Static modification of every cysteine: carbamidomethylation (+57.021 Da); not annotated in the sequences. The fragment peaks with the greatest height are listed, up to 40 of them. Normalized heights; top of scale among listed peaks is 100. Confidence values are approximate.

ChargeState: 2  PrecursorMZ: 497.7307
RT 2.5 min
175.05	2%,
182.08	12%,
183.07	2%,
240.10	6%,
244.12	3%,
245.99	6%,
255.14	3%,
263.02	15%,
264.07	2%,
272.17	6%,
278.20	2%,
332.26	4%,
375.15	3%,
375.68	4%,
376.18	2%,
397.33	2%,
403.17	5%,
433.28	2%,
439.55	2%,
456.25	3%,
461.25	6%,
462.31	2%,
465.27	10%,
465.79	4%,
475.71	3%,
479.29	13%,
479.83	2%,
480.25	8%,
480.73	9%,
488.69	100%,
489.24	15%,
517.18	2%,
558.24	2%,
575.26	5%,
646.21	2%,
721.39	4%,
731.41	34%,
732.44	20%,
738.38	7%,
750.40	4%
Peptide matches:
- QQYNENAK (very high)
PTMs: none
Calculated mass: 993.4516 Da
Bonds covered: 4 of 7
Annotated peaks:
332.26 y3+
461.25 y4+
575.26 y5+
738.38 y6+
558.24 y5-NH3+
721.39 y6-NH3+
240.10 b2-NH3+
403.17 b3-NH3+
517.18 b4-NH3+
646.21 b5-NH3+
488.69 p-H2O++
462.31 y4+ isotope

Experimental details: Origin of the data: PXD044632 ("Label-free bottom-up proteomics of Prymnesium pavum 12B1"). The sample comes from Prymnesium parvum. Conditions of this sample: strain: 12B1; material: lyophilized cell pellet; extract: tryptic peptides (urea/SDS lysate). Cleavage enzyme: trypsin. MS/MS on Orbitrap Fusion, fragmentation by CID. Low-resolution MS/MS; allow 0.5 m/z on fragment masses.